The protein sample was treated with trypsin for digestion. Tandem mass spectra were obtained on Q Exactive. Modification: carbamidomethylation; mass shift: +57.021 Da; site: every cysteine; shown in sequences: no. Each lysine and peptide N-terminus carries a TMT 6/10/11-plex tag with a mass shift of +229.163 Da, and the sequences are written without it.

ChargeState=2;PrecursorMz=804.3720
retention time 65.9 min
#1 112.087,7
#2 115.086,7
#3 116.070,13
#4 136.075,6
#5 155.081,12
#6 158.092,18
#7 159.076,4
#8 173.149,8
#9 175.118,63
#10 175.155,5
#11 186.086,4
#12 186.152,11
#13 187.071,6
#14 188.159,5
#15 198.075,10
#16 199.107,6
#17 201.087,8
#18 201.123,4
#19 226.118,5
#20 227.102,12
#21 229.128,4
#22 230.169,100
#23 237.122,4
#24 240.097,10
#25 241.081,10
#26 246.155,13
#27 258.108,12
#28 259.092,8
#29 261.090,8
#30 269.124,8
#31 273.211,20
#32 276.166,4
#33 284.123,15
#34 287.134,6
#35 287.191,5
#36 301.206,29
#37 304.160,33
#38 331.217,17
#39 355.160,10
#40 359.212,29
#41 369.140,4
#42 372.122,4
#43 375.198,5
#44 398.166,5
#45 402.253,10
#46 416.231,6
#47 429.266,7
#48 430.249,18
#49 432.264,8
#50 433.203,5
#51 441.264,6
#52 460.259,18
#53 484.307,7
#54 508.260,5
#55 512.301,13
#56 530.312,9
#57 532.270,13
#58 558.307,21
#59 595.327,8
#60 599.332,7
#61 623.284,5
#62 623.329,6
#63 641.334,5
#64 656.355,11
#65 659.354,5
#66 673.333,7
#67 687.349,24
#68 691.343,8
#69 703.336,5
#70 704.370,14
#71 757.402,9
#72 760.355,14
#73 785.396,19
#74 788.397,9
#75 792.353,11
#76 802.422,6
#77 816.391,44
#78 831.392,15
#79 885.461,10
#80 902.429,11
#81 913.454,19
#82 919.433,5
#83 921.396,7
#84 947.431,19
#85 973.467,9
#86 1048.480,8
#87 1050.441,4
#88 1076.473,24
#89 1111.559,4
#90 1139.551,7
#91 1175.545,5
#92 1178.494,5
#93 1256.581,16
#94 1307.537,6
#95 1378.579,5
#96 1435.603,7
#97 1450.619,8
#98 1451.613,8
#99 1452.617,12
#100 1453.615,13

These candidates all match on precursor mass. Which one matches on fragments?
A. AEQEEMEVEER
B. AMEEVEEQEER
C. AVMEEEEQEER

AEQEEMEVEER, option A.

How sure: very strong
Peaks accounted for: [(175.118, "y1+"), (304.160, "y2+"), (433.203, "y3+"), (532.270, "y4+"), (792.353, "y6+"), (921.396, "y7+"), (1050.441, "y8+"), (1178.494, "y9+"), (1307.537, "y10+"), (301.206, "b1+"), (430.249, "b2+"), (558.307, "b3+"), (687.349, "b4+"), (816.391, "b5+"), (947.431, "b6+"), (1076.473, "b7+"), (1175.545, "b8+"), (158.092, "y1-NH3+"), (287.134, "y2-NH3+"), (273.211, "a1+"), (402.253, "a2+"), (530.312, "a3+"), (659.354, "a4+"), (788.397, "a5+"), (919.433, "a6+"), (1048.480, "a7+"), (112.087, "imm R-NH3"), (230.169, "intact tag")]